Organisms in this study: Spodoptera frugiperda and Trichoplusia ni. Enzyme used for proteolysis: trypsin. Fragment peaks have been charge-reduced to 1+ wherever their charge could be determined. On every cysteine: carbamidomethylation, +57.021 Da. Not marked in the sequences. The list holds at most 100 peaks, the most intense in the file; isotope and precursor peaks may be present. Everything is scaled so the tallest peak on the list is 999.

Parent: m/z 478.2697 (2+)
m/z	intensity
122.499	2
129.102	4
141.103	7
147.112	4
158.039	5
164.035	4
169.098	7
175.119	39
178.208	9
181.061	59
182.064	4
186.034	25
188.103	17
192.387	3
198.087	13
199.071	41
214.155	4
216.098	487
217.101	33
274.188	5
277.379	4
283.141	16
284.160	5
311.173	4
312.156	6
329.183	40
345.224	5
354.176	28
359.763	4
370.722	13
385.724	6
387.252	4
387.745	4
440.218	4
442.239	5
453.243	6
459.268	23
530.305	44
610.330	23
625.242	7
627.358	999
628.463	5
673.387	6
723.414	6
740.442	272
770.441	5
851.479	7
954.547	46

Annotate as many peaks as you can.
175.119: y_1 +R; 274.188: y_2 +V; 345.224: y_3 +A; 459.268: y_4 +N; 530.305: y_5 +A; 627.358: y_6 +P; 740.442: y_7 +L; 370.722: y_7^2; 216.098: b_2 +SQ; 329.183: b_3 +L; 442.239: y_4-NH3; 610.330: y_6-NH3; 723.414: y_7-NH3; 851.479: y_8-NH3; 198.087: b_2-H2O; 199.071: b_2-NH3; 311.173: b_3-H2O; 312.156: b_3-NH3; 188.103: a_2; 141.103: PA-CO internal; 169.098: PA internal; 283.141: PAN internal; 354.176: PANA internal; 453.243: PANAV internal; 217.101: b_2 iso1

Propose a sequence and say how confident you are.
SQLPANAVR
Est. probability: 0.99
Also possible: none